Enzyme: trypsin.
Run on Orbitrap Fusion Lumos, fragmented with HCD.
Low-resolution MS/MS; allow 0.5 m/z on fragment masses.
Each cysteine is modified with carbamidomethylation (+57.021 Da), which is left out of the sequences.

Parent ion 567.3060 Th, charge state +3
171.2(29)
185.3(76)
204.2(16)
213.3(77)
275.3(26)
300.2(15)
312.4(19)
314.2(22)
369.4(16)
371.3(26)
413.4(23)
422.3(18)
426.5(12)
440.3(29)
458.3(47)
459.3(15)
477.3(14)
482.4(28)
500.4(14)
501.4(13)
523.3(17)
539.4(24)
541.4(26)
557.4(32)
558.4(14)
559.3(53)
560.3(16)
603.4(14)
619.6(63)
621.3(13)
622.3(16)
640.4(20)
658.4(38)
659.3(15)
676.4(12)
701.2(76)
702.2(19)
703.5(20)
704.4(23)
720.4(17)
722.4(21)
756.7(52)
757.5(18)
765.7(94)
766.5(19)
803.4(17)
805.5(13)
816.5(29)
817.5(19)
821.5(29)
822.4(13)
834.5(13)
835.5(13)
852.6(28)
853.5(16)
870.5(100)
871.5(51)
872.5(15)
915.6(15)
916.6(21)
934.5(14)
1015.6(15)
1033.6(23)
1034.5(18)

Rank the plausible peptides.
GIEYGGAHVISDLIAGK 99%

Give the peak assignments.
171.2 b2 | 204.2 y2 | 275.3 y3 | 300.2 b3 | 371.3 y4-17 | 458.3 y9^2 | 559.3 b6-18 | 560.3 b6-18 iso1 | 619.6 y13^2 | 701.2 y14^2 | 703.5 y7 | 765.7 y15^2 | 816.5 y8 | 817.5 y8 iso1 | 915.6 y9

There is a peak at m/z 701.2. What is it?
The ion observed at m/z 701.2 is y14^2. It represents the last 14 residues (YGGAHVISDLIAGK), charge 2+.

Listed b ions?
b2 and b3.